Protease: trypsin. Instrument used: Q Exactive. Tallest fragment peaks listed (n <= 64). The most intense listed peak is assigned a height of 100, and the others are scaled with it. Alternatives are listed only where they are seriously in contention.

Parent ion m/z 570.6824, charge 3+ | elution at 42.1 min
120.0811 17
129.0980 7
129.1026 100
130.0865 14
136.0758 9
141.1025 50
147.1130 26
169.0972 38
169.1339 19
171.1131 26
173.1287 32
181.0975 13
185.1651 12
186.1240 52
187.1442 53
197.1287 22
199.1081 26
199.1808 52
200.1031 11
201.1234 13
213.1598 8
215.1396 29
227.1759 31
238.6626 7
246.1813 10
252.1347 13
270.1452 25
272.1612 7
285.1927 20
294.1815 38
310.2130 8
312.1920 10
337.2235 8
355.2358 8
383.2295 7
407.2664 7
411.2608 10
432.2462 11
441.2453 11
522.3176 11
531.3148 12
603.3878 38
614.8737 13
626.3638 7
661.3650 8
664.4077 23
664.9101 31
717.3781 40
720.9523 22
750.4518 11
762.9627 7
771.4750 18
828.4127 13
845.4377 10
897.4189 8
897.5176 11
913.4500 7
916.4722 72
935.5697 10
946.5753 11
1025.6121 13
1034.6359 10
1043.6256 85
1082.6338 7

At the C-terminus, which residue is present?
K (lysine).

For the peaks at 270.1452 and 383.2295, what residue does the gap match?
Observed 113.0843, residue mass 113.0841, matched to leucine or isoleucine (L/I).

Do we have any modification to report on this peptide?
None.

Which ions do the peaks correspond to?
imm(F)	120.0811
y1-H2O	129.1026
y1-NH3	130.0865
a2	141.1025
y1	147.1130
b2	169.0972
b3-H2O	252.1347
b3	270.1452
VGK internal	285.1927
y2	294.1815
PVL internal	310.2130
PTI internal	312.1920
a4	355.2358
b4	383.2295
y3	407.2664
PTIV internal	411.2608
KPTN internal	441.2453
y9++	522.3176
y5	603.3878
y11++	614.8737
y12++	664.4077
y12++ isotope	664.9101
y13++	720.9523
y14-NH3++	762.9627
y14++	771.4750
y8	946.5753
y9-H2O	1025.6121
y9	1043.6256

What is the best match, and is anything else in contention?
APTIVGKPTNKPVLFK, 0.99

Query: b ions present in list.
b2, b3 and b4.

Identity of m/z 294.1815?
The signal at m/z 294.1815 corresponds to y2, namely the last 2 residues (FK), charge 1+.

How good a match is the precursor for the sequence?
Calculated m/z 570.6819 implies an error of +0.8 ppm.

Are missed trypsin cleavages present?
Zero missed sites.